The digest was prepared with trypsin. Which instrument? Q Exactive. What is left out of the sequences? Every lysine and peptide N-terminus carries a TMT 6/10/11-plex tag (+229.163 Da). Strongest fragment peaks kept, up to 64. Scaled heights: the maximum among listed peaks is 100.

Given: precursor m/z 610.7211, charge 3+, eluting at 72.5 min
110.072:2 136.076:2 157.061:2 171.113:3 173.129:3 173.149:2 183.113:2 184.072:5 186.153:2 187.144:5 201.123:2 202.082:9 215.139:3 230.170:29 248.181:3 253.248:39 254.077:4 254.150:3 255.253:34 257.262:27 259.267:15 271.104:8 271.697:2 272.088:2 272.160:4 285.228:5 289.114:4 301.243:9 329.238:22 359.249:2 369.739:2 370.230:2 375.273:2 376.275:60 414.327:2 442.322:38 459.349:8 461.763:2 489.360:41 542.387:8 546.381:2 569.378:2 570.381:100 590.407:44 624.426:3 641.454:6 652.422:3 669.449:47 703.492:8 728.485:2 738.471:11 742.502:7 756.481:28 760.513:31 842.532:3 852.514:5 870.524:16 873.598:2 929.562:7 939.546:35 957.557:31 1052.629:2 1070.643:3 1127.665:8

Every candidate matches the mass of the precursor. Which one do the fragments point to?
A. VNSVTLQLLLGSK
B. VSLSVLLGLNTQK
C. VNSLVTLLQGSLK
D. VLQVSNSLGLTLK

Answer D: VLQVSNSLGLTLK.

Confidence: 99%
Fragment matches: LG internal at 171.113; SL-28 internal at 173.129; SL-18 internal at 183.113; SN-18 internal at 184.072; LT-28 internal at 187.144; SL internal at 201.123; SN internal at 202.082; LT internal at 215.139; cleaved tag at 230.170; GLT-18 internal at 254.150; SNS-18 internal at 271.104; GLT internal at 272.160; SNS internal at 289.114; a1 at 301.243; b1 at 329.238; y1-17 at 359.249; y1 at 376.275; a2 at 414.327; b2 at 442.322; y2 at 489.360; a3 at 542.387; b3 at 570.381; y3 at 590.407; a4 at 641.454; b4-17 at 652.422; b4 at 669.449; y4 at 703.492; a5 at 728.485; b5-18 at 738.471; y5-18 at 742.502; b5 at 756.481; y5 at 760.513; a6 at 842.532; b6-18 at 852.514; b6 at 870.524; y6 at 873.598; a7 at 929.562; b7-18 at 939.546; b7 at 957.557; b8-18 at 1052.629; b8 at 1070.643; b9 at 1127.665